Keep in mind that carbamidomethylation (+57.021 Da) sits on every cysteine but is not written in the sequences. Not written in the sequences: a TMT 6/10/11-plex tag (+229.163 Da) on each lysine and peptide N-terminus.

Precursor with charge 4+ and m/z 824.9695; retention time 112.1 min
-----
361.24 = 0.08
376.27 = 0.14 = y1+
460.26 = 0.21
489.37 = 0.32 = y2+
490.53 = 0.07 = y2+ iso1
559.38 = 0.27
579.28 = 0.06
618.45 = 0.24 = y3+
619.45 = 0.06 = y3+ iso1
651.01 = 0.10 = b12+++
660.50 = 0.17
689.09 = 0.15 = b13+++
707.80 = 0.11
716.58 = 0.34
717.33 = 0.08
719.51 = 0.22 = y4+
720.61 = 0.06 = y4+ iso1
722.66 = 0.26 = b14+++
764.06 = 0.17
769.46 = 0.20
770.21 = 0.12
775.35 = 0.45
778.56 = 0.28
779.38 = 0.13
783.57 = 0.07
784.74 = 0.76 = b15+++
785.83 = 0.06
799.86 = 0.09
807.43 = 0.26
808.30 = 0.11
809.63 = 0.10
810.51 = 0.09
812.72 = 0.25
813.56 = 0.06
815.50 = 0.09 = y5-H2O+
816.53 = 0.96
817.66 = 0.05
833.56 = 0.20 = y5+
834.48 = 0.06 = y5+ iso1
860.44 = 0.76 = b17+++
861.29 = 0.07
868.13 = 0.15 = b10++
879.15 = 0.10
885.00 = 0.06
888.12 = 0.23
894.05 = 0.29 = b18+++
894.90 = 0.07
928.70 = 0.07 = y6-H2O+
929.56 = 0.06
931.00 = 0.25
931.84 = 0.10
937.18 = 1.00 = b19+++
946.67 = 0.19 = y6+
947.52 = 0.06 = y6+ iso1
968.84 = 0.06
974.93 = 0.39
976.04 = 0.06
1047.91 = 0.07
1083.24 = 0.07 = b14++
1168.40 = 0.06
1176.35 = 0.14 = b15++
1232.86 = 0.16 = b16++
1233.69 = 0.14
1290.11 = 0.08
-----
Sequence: RLEQEKELLHSQNTWLNTELK, high
Mods: only the fixed ones
Chemical formula: C138[13C]12H245N36[15N]3O43
Explained intensity: 46%
Bonds covered: 10 of 20
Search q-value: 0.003
Residues the ladder does not order: R1-H10, S11-Q12

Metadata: Organism(s): Homo sapiens. The protein sample was treated with trypsin for digestion. How were the spectra acquired? On Orbitrap Fusion Lumos, using CID. MS2 resolution: low (0.5 m/z tolerance).